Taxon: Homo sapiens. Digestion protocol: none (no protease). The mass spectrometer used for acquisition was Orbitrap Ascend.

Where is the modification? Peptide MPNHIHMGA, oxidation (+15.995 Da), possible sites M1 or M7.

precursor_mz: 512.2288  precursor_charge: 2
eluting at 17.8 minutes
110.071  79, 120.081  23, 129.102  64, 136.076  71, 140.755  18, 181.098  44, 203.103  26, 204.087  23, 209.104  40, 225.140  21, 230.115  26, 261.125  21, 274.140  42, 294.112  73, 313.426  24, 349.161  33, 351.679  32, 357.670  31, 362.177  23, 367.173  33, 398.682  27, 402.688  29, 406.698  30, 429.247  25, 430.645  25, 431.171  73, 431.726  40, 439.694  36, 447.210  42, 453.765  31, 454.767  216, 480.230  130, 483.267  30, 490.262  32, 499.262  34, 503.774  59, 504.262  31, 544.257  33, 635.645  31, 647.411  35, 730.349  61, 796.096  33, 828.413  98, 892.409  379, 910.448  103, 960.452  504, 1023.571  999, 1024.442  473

So it is M7: MPNHIHM[Oxidation]GA. Localization to M7 is in line with y(3) at 294.112, y(4) at 431.171 and y(8) at 892.409; localization to M1 is not.

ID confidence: good
Annotated peaks:
m/z 110.07: immonium H
m/z 230.12: y(3)-CH4SO
m/z 294.11: y(3)
m/z 367.17: y(4)-CH4SO
m/z 431.17: y(4)
m/z 480.23: prec-CH4SO(2+)
m/z 544.26: y(5)
m/z 730.35: b(6)
m/z 828.41: y(8)-CH4SO
m/z 892.41: y(8)